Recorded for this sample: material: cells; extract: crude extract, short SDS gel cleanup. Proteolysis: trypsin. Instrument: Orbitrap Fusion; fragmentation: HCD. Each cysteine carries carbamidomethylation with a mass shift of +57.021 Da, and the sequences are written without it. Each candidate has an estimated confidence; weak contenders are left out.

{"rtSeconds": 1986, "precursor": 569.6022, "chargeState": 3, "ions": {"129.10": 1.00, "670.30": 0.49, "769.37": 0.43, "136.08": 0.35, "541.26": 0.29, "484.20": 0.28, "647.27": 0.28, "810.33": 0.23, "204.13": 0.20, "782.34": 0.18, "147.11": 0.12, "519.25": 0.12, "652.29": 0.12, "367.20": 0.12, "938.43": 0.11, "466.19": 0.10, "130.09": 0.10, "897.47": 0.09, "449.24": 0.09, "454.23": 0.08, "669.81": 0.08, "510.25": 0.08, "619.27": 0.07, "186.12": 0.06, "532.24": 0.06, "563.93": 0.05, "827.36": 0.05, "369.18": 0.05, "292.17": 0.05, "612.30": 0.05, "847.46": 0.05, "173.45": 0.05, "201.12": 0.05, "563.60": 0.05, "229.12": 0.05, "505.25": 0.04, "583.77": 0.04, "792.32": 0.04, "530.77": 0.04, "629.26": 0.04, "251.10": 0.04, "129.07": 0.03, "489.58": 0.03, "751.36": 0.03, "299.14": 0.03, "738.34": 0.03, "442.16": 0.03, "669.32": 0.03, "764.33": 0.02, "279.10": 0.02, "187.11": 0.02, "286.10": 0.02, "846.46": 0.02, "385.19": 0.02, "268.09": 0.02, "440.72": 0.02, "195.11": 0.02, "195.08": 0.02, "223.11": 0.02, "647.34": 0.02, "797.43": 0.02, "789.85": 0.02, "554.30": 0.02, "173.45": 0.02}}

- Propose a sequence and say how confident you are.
  [Gln->pyro-Glu]-QEKDYYKVESSYGK - very high

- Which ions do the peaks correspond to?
  129.10 y1-H2O; 130.09 y1-NH3; 136.08 imm(Y); 147.11 y1; 186.12 y2-H2O; 187.11 y2-NH3; 201.12 VE-CO internal; 204.13 y2; 223.11 SY-CO internal; 229.12 VE internal; 251.10 SY internal; 279.10 DY internal; 292.17 YK internal; 367.20 y3; 369.18 b3; 385.19 y7^2; 440.72 y8-NH3^2; 442.16 DYY internal; 449.24 y8^2; 454.23 y4; 466.19 b4-H2O; 484.20 b4; 489.58 y12^3; 510.25 b8-H2O^2; 519.25 b8^2; 530.77 y9^2; 541.26 y5; 554.30 YYKV internal; 563.60 parent-H2O^3; 563.93 parent-NH3^3; 583.77 b9^2; 612.30 y10^2; 619.27 a5; 629.26 b5-H2O; 647.27 b5; 652.29 y6-H2O; 669.81 y11^2; 670.30 y6; 751.36 y7-H2O; 769.37 y7; 782.34 a6; 792.32 b6-H2O; 810.33 b6; 897.47 y8; 938.43 b7